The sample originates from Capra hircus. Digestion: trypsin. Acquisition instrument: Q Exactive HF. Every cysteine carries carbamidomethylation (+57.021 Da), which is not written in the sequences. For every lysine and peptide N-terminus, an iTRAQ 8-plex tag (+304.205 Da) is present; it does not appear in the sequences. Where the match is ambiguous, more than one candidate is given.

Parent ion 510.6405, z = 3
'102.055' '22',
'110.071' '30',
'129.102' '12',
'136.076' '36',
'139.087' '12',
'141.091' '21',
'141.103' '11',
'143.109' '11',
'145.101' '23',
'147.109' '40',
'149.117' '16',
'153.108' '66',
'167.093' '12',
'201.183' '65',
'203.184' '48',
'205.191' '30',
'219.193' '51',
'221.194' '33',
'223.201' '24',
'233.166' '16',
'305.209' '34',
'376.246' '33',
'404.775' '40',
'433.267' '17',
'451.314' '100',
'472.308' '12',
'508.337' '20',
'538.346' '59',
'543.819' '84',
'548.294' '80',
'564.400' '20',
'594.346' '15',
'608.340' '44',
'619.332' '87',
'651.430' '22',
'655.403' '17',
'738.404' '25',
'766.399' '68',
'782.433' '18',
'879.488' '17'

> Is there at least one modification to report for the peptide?
No.

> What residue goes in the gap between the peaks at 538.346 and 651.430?
A difference of 113.084 is observed; it matches leucine or isoleucine (L/I), residue mass 113.084.

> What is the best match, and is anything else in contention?
QDAFLLSK - secure, 99%

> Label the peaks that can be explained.
y1 = 451.314, y2 = 538.346, y3 = 651.430, b1 = 433.267, b2 = 548.294, b3 = 619.332, b4 = 766.399, b5 = 879.488, a4 = 738.404, tag ion = 305.209

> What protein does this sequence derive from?
Thimet oligopeptidase (A0A8C2SJY9), residues 761 to 768; number of other genes with the same peptide: 3.

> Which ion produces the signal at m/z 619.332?
The identity of the m/z 619.332 peak is b3: the first 3 residues (QDA), charge 1+.

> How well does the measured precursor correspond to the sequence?
The computed m/z is 510.6431; the error is therefore -5.1 ppm.

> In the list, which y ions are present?
y1, y2 and y3.